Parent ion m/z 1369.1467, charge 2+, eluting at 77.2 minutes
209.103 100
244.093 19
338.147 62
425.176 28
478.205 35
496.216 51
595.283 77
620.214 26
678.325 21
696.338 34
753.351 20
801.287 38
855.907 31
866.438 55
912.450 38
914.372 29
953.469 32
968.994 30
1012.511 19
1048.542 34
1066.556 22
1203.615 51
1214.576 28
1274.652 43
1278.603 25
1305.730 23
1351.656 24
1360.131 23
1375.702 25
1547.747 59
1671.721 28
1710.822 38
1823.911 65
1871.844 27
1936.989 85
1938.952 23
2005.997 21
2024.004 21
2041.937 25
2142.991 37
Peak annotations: {"801.287": "y7", "914.372": "y8 +L", "1671.721": "y15", "1871.844": "y17 +SL", "2041.937": "y19 +GL", "2142.991": "y20 +T", "209.103": "b2 +AH", "338.147": "b3 +E", "425.176": "b4 +S", "496.216": "b5 +A", "595.283": "b6 +V", "696.338": "b7 +T", "753.351": "b8 +G", "866.438": "b9 +L", "953.469": "b10 +S", "1066.556": "b11 +L", "1203.615": "b12 +H", "1274.652": "b13 +A", "1375.702": "b14 +T", "1547.747": "b16 +GD", "1710.822": "b17 +Y", "855.907": "b17++", "1823.911": "b18 +L", "912.450": "b18++", "1936.989": "b19 +L", "968.994": "b19++", "2024.004": "b20 +S", "1012.511": "b20++", "1214.576": "b24++", "1278.603": "b25++ +Q", "478.205": "b5-H2O", "678.325": "b7-H2O", "1048.542": "b11-H2O", "2005.997": "b20-H2O", "1360.131": "p-H2O++", "244.093": "internal DQ"}
Best hit: AHESAVTGLSLHATGDYLLSSSDDQY [very strong, 99%]
Calculated monoisotopic mass: 2736.2515 Da; Precursor error: +10.0 ppm; Explained intensity: 93%; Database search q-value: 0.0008; Protein: Pre-mRNA-processing factor 19 (PRPF19, Q9UMS4); Observed mass: 2736.279 Da; Termini: one end was not made by the enzyme

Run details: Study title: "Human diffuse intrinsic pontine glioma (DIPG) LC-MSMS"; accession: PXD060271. The origin of the sample is Homo sapiens. Enzyme used for proteolysis: trypsin. Data were collected with HCD fragmentation on Q Exactive HF.